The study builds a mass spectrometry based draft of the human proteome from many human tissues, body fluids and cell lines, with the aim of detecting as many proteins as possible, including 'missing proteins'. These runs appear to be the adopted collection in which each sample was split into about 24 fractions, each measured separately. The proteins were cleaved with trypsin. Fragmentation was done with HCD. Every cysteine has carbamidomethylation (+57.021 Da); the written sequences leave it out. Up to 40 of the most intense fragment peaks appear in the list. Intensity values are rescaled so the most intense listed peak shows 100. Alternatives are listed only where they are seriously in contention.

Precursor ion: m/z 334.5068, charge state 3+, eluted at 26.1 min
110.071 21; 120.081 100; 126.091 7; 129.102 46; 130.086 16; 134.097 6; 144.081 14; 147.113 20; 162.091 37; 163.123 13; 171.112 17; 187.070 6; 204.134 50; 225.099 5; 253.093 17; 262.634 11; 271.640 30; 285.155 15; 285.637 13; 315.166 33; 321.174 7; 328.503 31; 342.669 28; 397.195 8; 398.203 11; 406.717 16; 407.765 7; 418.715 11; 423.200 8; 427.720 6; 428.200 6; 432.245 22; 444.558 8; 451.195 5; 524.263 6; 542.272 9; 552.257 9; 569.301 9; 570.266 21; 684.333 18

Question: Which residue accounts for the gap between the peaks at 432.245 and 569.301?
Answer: With a residue mass of 137.059, histidine (H) matches the gap of 137.056.

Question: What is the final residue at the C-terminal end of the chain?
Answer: Residue: lysine (K).

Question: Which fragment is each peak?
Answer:
- 147.113: y1
- 204.134: y2
- 432.245: y4
- 569.301: y5
- 285.155: y5++
- 684.333: y6
- 342.669: y6++
- 406.717: y7++
- 570.266: b4
- 285.637: b4++
- 428.200: b7++
- 129.102: y1-H2O
- 130.086: y1-NH3
- 315.166: y3-H2O
- 398.203: y7-NH3++
- 552.257: b4-H2O
- 162.091: a1
- 542.272: a4
- 328.503: precursor-H2O+++
- 187.070: int. EG
- 225.099: int. DH-CO
- 253.093: int. DH
- 423.200: int. HVEG
- 110.071: immonium H
- 120.081: immonium F

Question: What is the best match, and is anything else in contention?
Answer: (ac)-FKDHVEGK [99%]

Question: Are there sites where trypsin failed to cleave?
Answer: Total missed: 1 (after K2).

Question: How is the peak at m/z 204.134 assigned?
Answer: The signal at m/z 204.134 corresponds to y2, namely the last 2 residues (GK), charge 1+.

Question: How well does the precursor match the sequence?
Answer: That is an error of +0.8 ppm, since the calculated m/z is 334.5065.

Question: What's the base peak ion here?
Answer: It is immonium F at m/z 120.081: the immonium ion of phenylalanine.